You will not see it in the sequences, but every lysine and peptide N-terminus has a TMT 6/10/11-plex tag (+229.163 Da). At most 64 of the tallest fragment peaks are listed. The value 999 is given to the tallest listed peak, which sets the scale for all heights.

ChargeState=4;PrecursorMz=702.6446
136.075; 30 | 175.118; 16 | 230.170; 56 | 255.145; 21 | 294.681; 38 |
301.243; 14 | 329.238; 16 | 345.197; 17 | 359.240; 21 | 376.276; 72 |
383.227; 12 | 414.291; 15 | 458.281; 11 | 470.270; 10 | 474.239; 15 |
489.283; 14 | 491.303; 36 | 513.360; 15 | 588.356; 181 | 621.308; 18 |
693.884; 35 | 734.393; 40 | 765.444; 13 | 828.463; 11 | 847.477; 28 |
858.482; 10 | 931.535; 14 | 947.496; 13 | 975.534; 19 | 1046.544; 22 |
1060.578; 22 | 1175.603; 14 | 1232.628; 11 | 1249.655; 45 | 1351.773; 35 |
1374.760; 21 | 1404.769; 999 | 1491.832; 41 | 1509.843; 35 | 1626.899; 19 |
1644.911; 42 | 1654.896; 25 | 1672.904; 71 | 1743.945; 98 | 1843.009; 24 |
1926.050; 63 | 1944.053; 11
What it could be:
1) AIVHDNKDGTYAVTYIPDK | 99%
Calculated mass: 2806.5474 Da
Error: +0.7 ppm
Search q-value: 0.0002
Protein: Filamin B (FLNB, A0A8C0PEU4)
Order not shown by the fragments: A1-I2, H4-D5, N6-D8, Y15-I16
Marked peaks: y_1 376.276 | y_2 491.303 | y_3 588.356 | y_3^2 294.681 | b_2 414.291 | b_3 513.360 | b_5 765.444 | b_5^2 383.227 | b_8 1351.773 | b_9^3 470.270 | b_10 1509.843 | b_11 1672.904 | b_12 1743.945 | b_13 1843.009 | b_14 1944.053 | y_5-17 847.477 | b_10-18 1491.832 | b_11-18 1654.896 | b_14-18 1926.050 | a_11 1644.911 | imm Y 136.075 | whole tag 230.170

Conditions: Material from Canis lupus familiaris was analysed. Sample conditions: strain: MDCK-II. The peptides result from digestion with trypsin. Source instrument: Orbitrap Fusion Lumos.